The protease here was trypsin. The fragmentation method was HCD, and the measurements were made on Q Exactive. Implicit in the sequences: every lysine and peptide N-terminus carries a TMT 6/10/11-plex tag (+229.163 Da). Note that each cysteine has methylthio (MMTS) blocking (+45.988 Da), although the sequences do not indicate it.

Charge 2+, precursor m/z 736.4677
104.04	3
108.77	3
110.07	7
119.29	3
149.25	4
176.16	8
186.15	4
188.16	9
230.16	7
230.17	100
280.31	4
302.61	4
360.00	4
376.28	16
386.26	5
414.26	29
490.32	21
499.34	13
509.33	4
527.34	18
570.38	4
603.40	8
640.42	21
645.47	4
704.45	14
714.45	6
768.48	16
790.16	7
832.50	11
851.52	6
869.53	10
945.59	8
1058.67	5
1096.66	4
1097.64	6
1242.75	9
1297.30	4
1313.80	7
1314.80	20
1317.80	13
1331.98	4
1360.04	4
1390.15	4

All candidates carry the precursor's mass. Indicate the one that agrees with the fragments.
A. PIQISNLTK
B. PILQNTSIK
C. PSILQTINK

C.

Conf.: 99%
Fragment ions:
230.17	whole tag
376.28	y1
386.26	a2
414.26	b2
490.32	y2
499.34	a3
509.33	b3-18
527.34	b3
603.40	y3
640.42	b4
704.45	y4
768.48	b5
832.50	y5
851.52	b6-18
869.53	b6
945.59	y6
1058.67	y7
1096.66	b8